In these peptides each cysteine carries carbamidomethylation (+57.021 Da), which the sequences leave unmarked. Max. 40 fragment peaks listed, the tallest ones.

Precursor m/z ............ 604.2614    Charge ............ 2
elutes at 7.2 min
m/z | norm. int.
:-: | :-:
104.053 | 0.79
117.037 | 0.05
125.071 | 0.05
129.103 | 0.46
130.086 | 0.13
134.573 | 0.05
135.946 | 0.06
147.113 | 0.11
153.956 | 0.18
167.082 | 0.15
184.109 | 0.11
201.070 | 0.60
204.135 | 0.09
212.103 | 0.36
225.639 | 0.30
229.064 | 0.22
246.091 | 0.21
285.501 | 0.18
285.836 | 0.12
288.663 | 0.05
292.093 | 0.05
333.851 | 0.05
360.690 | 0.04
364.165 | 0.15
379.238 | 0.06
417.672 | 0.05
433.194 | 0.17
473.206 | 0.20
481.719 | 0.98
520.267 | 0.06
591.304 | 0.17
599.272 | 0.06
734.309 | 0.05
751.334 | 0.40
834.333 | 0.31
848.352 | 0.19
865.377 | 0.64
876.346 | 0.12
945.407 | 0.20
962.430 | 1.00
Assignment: MNPNCARCGK
Certainty: almost certain
Modified residues: only the fixed ones
Precursor error: +2.2 ppm
Share of listed intensity explained: 73%
Measured neutral mass: 1206.508 Da
Peak identities:
m/z 104.053: Imm-M
m/z 129.103: y1-18
m/z 130.086: y1-17
m/z 147.113: y1
m/z 184.109: internal-NP-28
m/z 204.135: y2
m/z 212.103: internal-NP
m/z 229.064: b2-17
m/z 246.091: b2
m/z 364.165: y3
m/z 433.194: y7^2
m/z 473.206: y8-17^2
m/z 481.719: y8^2
m/z 520.267: y4
m/z 591.304: y5
m/z 599.272: internal-PNCAR
m/z 734.309: y6-17
m/z 751.334: y6
m/z 848.352: y7-17
m/z 865.377: y7
m/z 945.407: y8-17
m/z 962.430: y8

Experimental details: Biological source: Mus musculus. Experimental condition: fraction: SAX fraction pH 11. enzyme=trypsin. Spectra were acquired by HCD fragmentation.